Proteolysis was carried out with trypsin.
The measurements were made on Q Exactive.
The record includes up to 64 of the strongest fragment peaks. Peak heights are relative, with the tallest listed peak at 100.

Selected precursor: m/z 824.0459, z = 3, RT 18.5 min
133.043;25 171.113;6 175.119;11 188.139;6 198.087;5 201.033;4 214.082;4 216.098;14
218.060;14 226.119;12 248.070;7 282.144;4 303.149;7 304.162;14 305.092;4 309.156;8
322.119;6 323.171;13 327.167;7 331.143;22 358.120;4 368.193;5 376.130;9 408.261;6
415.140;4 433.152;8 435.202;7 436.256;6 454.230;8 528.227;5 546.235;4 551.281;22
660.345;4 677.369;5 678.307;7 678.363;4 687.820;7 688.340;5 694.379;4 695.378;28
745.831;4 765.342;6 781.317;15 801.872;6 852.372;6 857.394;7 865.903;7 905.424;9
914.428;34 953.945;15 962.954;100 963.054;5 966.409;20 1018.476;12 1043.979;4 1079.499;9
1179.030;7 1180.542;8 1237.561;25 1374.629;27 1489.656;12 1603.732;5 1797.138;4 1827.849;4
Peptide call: IGC[+57.0215]SQPPQIDHGTINSSSSAEER
Certainty: 99%
Close rivals: none in contention
Chemical formula: C99H160N32O40S
Theoretical neutral mass: 2469.1190 Da
Share of listed intensity explained: 79%
Bond coverage: 18 of 22
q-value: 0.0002
Measured neutral mass: 2469.116 Da
Peak annotations:
133.043;25 [immonium C(cam)] 171.113;6 [b2+] 175.119;11 [y1+] 188.139;6 [n/a] 198.087;5 [SQ-H2O internal] 201.033;4 [n/a] 214.082;4 [n/a] 216.098;14 [SQ internal]
218.060;14 [GC[+57.0215] internal] 226.119;12 [QP internal] 248.070;7 [C[+57.0215]S internal] 282.144;4 [n/a] 303.149;7 [a3+] 304.162;14 [y2+] 305.092;4 [GC[+57.0215]S internal] 309.156;8 [n/a]
322.119;6 [n/a] 323.171;13 [QPP internal] 327.167;7 [n/a] 331.143;22 [b3+] 358.120;4 [C[+57.0215]SQ-H2O internal] 368.193;5 [n/a] 376.130;9 [C[+57.0215]SQ internal] 408.261;6 [n/a]
415.140;4 [n/a] 433.152;8 [GC[+57.0215]SQ internal] 435.202;7 [n/a] 436.256;6 [PPQI internal] 454.230;8 [PQID internal] 528.227;5 [b5-H2O+] 546.235;4 [b5+] 551.281;22 [PPQID internal]
660.345;4 [n/a] 677.369;5 [n/a] 678.307;7 [y6+] 678.363;4 [n/a] 687.820;7 [y13++] 688.340;5 [PPQIDH internal] 694.379;4 [n/a] 695.378;28 [n/a]
745.831;4 [n/a] 765.342;6 [y7+] 781.317;15 [n/a] 801.872;6 [y15++] 852.372;6 [y8+] 857.394;7 [y16-NH3++] 865.903;7 [y16++] 905.424;9 [y17-H2O++]
914.428;34 [y17++] 953.945;15 [y18-H2O++] 962.954;100 [y18++] 963.054;5 [n/a] 966.409;20 [y9+] 1018.476;12 [y19-NH3++] 1043.979;4 [n/a] 1079.499;9 [y10+]
1179.030;7 [y22++] 1180.542;8 [y11+] 1237.561;25 [y12+] 1374.629;27 [y13+] 1489.656;12 [y14+] 1603.732;5 [n/a] 1797.138;4 [n/a] 1827.849;4 [y17+]